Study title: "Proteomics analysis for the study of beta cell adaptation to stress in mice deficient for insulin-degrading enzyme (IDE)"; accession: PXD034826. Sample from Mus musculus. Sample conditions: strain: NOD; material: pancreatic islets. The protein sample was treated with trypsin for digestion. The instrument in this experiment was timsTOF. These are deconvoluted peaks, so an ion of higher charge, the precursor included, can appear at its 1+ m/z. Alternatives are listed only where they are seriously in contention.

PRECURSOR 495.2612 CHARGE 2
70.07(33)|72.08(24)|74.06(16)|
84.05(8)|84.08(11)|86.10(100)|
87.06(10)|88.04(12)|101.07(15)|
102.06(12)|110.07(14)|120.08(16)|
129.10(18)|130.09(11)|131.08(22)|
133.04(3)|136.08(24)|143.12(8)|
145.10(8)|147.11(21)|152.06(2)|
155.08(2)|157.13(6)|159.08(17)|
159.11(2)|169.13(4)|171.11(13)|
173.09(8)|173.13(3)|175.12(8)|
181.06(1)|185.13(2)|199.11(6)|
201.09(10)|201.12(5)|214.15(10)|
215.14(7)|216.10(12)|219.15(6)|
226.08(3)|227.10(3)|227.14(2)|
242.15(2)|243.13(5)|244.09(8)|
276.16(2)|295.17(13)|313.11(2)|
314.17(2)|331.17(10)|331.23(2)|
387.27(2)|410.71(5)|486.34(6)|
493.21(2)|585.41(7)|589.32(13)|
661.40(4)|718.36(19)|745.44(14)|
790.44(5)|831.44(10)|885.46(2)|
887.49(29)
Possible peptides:
1. SAIEAELEK (80%)
2. TVAELEAEK (20%)
The fragments do not clearly separate these candidates.
Fragment matches for the leading candidate: imm(E-H2O) 84.05, imm(K-NH3) 84.08, imm(L/I) 86.10, imm(E) 102.06, y1-H2O 129.10, y1-NH3 130.09, a2 131.08, y1 147.11, b2 159.08, y2 276.16, y5²⁺ 295.17, int. AIE 314.17, y5 589.32, y6 718.36, y7 831.44, y8-NH3 885.46